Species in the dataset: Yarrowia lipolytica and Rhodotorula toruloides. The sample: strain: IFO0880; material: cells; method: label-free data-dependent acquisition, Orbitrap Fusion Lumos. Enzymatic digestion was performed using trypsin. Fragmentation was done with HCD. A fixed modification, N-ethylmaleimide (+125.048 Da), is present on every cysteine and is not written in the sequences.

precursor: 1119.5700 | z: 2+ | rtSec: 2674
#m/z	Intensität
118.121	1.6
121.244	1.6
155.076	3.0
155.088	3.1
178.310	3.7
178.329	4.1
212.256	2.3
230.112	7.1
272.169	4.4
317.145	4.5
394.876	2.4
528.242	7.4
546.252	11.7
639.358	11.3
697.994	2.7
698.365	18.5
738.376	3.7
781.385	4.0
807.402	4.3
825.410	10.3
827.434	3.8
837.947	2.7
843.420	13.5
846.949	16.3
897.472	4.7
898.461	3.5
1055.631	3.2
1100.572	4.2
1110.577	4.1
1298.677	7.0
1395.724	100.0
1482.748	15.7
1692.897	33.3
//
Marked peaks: 272.17 -> y2 +PR; 639.36 -> y6; 827.43 -> y8 +ST; 898.46 -> y9 +A; 1100.57 -> y11 +TT; 1298.68 -> y13 +PT; 1395.72 -> y14 +P; 698.37 -> y14(2+); 1482.75 -> y15 +S; 1692.90 -> y17 +PL; 846.95 -> y17(2+); 897.47 -> y18(2+) +T; 230.11 -> b2 +TQ; 317.15 -> b3 +S; 546.25 -> b5 +QT; 843.42 -> b8 +PLS; 837.95 -> y17-H2O(2+); 528.24 -> b5-H2O; 738.38 -> b7-H2O; 825.41 -> b8-H2O; 1110.58 -> parent-H2O(2+)
Potential peptides: {"TQSQTPLSPPTTTASTPAQAPR": "99%"}
PTMs: none | Molecular formula: C94H156N28O35 | Calculated monoisotopic mass: 2237.1288 Da | Explained intensity: 89% | Neutral mass: 2237.125 Da